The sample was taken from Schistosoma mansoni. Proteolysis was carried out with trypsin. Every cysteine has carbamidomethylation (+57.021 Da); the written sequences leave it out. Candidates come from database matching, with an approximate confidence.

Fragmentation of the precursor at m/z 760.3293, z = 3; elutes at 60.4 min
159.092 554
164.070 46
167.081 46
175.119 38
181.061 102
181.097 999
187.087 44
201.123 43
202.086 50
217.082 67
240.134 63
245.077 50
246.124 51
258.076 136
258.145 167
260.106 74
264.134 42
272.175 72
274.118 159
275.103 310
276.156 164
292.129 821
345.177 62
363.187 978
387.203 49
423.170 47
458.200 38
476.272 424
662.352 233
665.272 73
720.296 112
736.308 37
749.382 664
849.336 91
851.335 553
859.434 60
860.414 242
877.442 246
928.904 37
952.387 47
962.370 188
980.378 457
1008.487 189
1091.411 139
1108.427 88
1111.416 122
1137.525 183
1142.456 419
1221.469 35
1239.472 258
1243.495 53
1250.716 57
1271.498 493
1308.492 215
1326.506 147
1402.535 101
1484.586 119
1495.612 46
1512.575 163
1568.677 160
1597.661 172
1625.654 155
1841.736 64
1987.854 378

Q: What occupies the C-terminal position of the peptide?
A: K, lysine.

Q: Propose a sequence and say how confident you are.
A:
* YQMFDRDADEMQSWISEK, 99%

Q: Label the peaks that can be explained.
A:
| m/z | ion |
|---|---|
| 159.092 | imm W |
| 201.123 | internal IS |
| 217.082 | internal SE |
| 245.077 | internal DE |
| 258.145 | y2-H2O |
| 260.106 | internal QM |
| 264.134 | a2 |
| 274.118 | b2-H2O |
| 275.103 | b2-NH3 |
| 276.156 | y2 |
| 292.129 | b2 |
| 345.177 | y3-H2O |
| 363.187 | y3 |
| 387.203 | internal SWI |
| 423.170 | b3 |
| 458.200 | internal DRDA |
| 476.272 | y4 |
| 662.352 | y5 |
| 749.382 | y6 |
| 859.434 | y7-H2O |
| 860.414 | y7-NH3 |
| 877.442 | y7 |
| 928.904 | y15^2 |
| 1008.487 | y8 |
| 1137.525 | y9 |
| 1142.456 | b9 |
| 1271.498 | b10 |
| 1402.535 | b11 |
| 1512.575 | b12-H2O |
| 1987.854 | y16 |

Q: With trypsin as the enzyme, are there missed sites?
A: 1 missed: after R6.

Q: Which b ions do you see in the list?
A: b2, b3, b9, b10 and b11.

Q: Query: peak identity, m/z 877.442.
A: The m/z 877.442 peak is y7, meaning the last 7 residues (QSWISEK), charge 1+.

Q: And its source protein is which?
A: Spectrin alpha chain (A0A5K4F8H0), residues 577 to 594.